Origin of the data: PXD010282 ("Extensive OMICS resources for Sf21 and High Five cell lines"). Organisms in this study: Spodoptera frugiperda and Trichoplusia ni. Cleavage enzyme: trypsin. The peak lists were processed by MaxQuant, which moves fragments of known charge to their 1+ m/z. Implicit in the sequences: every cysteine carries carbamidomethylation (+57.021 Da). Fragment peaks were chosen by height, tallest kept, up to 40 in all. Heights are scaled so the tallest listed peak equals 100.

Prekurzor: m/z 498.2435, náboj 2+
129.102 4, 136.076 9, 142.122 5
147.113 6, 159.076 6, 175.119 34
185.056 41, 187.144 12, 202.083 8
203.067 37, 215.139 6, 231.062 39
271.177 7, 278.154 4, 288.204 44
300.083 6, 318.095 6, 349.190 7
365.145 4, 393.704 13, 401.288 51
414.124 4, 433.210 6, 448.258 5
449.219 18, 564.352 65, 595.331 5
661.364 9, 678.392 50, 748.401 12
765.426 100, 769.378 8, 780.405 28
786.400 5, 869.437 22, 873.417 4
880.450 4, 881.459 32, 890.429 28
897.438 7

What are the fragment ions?
136.08 (imm Y) | 175.12 (y1) | 202.08 (internal SN) | 203.07 (a2) | 231.06 (b2) | 271.18 (y2-17) | 288.20 (y2) | 300.08 (b3-18) | 318.10 (b3) | 365.15 (internal SNY) | 401.29 (y3) | 414.12 (b4-18) | 564.35 (y4) | 661.36 (y5-17) | 678.39 (y5) | 748.40 (y6-17) | 765.43 (y6) | 880.45 (y7)

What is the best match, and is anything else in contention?
DDSNYLLR
How sure: near certain

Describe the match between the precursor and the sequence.
The calculated m/z equals 498.2433; accordingly, the error equals +0.5 ppm.

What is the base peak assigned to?
m/z 765.426 is due to y6, that is, the last 6 residues (SNYLLR), charge 1+.